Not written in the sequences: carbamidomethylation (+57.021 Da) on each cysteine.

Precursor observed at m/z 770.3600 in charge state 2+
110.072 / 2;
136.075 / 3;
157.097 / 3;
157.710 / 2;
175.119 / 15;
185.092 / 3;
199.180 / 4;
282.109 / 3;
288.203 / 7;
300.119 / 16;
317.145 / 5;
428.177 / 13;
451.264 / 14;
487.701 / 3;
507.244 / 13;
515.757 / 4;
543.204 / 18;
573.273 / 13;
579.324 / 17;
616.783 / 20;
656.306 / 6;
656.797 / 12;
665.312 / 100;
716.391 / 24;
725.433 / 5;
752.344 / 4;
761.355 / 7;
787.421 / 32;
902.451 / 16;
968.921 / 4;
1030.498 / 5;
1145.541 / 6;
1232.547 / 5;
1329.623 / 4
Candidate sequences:
  (pyro)-QVPSDQDAHQYLR [0.99]
Modified residues: cyclisation to pyroglutamate on the N-terminus
Intensity explained: 93%
Backbone bonds with an ion: 11 of 12
From protein: Testis-specific Y-encoded-like protein 1 (TSPYL1, Q9H0U9)
Measured neutral mass: 1538.705 Da
Residues the ladder does not order: Q1-V2
Annotated peaks: [(175.12, "y1"), (288.20, "y2"), (451.26, "y3"), (579.32, "y4"), (716.39, "y5"), (787.42, "y6"), (902.45, "y7"), (1030.50, "y8"), (515.76, "y8^2"), (1145.54, "y9"), (573.27, "y9^2"), (1232.55, "y10"), (616.78, "y10^2"), (1329.62, "y11"), (665.31, "y11^2"), (507.24, "y8-NH3^2"), (656.31, "y11-H2O^2"), (656.80, "y11-NH3^2"), (761.36, "p-H2O^2"), (157.10, "PS-CO internal"), (185.09, "PS internal"), (282.11, "PSD-H2O internal"), (300.12, "PSD internal"), (428.18, "PSDQ internal"), (543.20, "PSDQD internal"), (110.07, "imm H"), (136.08, "imm Y")]

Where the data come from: Material from Homo sapiens was analysed. Fragmentation type: HCD.